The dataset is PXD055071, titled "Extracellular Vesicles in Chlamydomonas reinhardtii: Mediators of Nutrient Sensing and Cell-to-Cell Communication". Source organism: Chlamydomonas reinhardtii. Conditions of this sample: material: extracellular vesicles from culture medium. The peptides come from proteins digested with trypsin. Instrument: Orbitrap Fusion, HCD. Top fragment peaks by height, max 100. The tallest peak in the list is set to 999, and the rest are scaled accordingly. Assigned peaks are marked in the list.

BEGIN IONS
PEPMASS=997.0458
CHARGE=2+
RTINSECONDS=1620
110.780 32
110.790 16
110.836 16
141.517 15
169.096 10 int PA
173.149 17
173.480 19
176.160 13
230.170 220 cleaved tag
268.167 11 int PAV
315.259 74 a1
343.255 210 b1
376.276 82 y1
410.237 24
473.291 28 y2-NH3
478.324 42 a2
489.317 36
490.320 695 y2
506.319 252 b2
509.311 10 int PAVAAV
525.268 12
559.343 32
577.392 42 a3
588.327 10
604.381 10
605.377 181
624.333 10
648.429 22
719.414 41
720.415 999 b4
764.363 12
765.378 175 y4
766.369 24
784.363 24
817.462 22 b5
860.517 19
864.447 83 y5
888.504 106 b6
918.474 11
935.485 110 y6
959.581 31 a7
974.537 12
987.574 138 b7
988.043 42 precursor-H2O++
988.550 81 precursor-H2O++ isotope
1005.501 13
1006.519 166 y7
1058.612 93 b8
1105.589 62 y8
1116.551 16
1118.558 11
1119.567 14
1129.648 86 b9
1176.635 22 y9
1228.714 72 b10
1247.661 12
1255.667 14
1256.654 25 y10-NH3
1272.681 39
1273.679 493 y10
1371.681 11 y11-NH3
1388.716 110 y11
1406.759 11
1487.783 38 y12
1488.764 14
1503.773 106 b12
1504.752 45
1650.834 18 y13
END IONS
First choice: (+229.16)-LYVDPAVAAVC(+57.02)N(+0.98)NK(+229.16), probability 99%
PTMs: a TMT 6/10/11-plex tag on the N-terminus, carbamidomethylation on C11, deamidation on N12 and a TMT 6/10/11-plex tag on K14
Monoisotopic mass: 1992.0756 Da
Precursor mass error: +0.7 ppm
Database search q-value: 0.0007
Protein: Pherophorin-C3 protein (CHLRE_06g278162v5, Q3HTK4)
Protein positions: 317-330
Protein's organism: Chlamydomonas reinhardtii